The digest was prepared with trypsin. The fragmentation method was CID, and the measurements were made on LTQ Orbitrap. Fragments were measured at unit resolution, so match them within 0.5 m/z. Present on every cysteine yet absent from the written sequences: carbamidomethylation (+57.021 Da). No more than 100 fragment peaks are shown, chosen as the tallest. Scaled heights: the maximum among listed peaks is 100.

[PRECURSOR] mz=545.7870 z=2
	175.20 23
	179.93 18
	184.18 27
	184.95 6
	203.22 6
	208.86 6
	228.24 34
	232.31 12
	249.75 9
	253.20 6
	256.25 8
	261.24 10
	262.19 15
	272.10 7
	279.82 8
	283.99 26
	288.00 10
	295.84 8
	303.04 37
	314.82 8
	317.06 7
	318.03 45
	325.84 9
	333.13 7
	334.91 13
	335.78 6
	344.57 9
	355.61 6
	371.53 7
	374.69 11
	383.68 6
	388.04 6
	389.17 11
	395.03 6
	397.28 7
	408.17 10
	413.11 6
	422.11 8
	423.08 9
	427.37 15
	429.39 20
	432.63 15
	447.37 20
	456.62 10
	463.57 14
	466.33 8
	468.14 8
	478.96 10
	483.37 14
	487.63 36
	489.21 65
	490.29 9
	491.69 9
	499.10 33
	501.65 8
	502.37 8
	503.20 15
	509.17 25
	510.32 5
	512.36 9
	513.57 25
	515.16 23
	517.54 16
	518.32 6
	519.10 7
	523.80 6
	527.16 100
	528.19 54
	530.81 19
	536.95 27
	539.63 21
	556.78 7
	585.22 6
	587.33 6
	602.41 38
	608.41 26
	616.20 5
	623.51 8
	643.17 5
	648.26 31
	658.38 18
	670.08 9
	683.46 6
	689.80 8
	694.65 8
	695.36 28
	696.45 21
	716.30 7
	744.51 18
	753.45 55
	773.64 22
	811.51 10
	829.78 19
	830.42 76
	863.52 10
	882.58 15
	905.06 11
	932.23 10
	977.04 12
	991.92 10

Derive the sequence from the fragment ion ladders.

Converting the precursor at m/z 545.7870 (2+) to neutral mass gives 1089.559 Da.

The y ladder begins at 19.018 (water plus a proton) and is read from the C-terminus:
y1 175.20: +156.18 = R
y2 262.19: +86.99 = S
y4 489.21: +227.02 = possibly A + R, or K/Q + V, or L/I + N (order not shown)
y(n) 773.64: +284.43 = possibly F + H, or H + M(+15.99), or K/Q + R (order not shown)
y(n) 830.42: +56.78 = G
Taking the last y ion from MH+ leaves 260.15 = possibly E + M, or F + L/I, or L/I + M(+15.99), or P + Y (order not shown)

We read the b series from the N-terminus, starting from a proton (1.007):
b2 261.24: +260.23 = possibly E + M, or F + L/I, or L/I + M(+15.99), or P + Y (order not shown)
b3 318.03: +56.79 = G
b5 503.20: +185.17 = possibly A + N, or G + K/Q (order not shown)
b6 602.41: +99.21 = V
b7 716.30: +113.89 = N
Spacing between the final b ion and MH+ minus water: 356.26 = an unassigned stretch

Between the cleavages of b 716.30 and y 262.19, by the precursor mass: 113.08 = L/I

Combined: [260.23 Da]G[185.17 Da]VNLSR. These steps give only the mass of each gap. Mass does not tell L from I, so L stands for either.

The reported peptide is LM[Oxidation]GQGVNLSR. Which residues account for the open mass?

260.23 = LM[Oxidation] (calculated 260.119)
185.17 = QG (calculated 185.080)
Peptide mass: 1089.560 Da (calculated).

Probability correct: 99%
Fragment assignments: y8+ (830.42); y4+ (489.21); b3+ (318.03); b6+ (602.41); precursor-H2O++ (536.95); y1+ (175.20); y7+ (773.64); y2+ (262.19); b5+ (503.20); b2+ (261.24); b8-H2O+ (811.51); y4+ isotope (490.29); b7+ (716.30); b6-NH3+ (585.22)